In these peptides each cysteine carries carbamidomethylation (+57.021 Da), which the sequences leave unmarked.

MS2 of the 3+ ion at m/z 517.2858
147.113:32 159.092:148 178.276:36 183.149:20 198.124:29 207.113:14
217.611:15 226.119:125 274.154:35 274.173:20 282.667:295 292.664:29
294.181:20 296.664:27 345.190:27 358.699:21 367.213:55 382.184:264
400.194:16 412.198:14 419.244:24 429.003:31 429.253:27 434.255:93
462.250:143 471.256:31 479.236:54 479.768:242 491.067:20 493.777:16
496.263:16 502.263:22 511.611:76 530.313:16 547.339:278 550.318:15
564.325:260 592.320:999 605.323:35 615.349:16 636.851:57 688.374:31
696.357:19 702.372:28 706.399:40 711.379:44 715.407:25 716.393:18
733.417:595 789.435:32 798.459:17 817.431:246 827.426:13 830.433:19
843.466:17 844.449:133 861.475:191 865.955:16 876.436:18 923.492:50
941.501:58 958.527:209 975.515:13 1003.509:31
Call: (-17.03)-QNRPIPQWIRMK
Est. probability: 0.99
Modified residues: cyclisation to pyroglutamate on the N-terminus; Chemical formula: C70H112N22O16S; Calculated monoisotopic mass: 1548.8347 Da; Matched intensity: 80%; Cleavages seen: 9 of 11; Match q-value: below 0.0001; Order taken from the database: Q1-R3
Peak annotations: y1 at 147.113; imm W at 159.092; int(PQ-CO) at 198.124; int(PQ) at 226.119; y4^2 at 274.173; b5^2 at 296.664; b6^2 at 345.190; y5-NH3^2 at 358.699; y5^2 at 367.213; b3 at 382.184; int(PQW) at 412.198; y3 at 434.255; y7-NH3^2 at 471.256; b4 at 479.236; y7^2 at 479.768; b8^2 at 502.263; p-NH3^3 at 511.611; y4-NH3 at 530.313; y4 at 547.339; a5 at 564.325; b5 at 592.320; b10^2 at 636.851; b11^2 at 702.372; y5-NH3 at 716.393; y5 at 733.417; a7 at 789.435; b7 at 817.431; y6-NH3 at 844.449; y6 at 861.475; y7-NH3 at 941.501; y7 at 958.527; a8 at 975.515; b8 at 1003.509

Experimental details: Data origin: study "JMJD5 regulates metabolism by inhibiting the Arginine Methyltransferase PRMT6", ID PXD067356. Species listed for the study: Homo sapiens and Mus musculus. Recorded for this sample: genotype: JMJD5 catalytically dead mutant. Proteolysis was carried out with trypsin. The instrument in this experiment was Orbitrap Fusion Lumos; ions were fragmented by HCD.